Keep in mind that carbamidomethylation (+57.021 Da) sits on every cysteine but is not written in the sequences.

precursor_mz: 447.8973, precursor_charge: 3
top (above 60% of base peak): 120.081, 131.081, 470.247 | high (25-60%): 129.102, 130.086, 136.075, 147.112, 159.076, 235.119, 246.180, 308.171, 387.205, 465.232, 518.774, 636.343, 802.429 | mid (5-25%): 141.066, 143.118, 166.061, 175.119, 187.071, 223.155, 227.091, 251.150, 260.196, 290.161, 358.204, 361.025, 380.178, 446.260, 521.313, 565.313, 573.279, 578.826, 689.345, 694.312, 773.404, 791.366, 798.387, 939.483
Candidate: SAFPHLQDAQ(+0.98)VK
How sure: 95%
Lower-ranked matches: nothing close
Molecular formula: C60H92N16O19
Calculated monoisotopic mass: 1340.6725 Da
Intensity explained: 59%
Bond coverage: 8 of 11
Protein's organism: Homo sapiens
Observed mass: 1340.670 Da
Order taken from the database: S1-A2, Q7-D8, A9-Q10
Annotated peaks: 120.081 [Imm-F] | 129.102 [y1-H2O] | 130.086 [y1-NH3] | 131.081 [a2] | 141.066 [b2-H2O] | 147.112 [y1] | 159.076 [b2] | 187.071 [DA internal] | 223.155 [HL-CO internal] | 235.119 [PH internal] | 246.180 [y2] | 251.150 [HL internal] | 446.260 [y4] | 470.247 [y8^2] | 518.774 [y9^2] | 689.345 [y6] | 802.429 [y7] | 939.483 [y8]

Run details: Sample: Homo sapiens. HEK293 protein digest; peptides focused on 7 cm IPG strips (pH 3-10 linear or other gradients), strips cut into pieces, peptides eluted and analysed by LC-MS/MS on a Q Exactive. Sample details: run type: fraction series; strain: HEK293; material: cells; dose: 250 µg peptide; fraction: 06. Protein cleavage by trypsin. Ion dissociation was performed by HCD.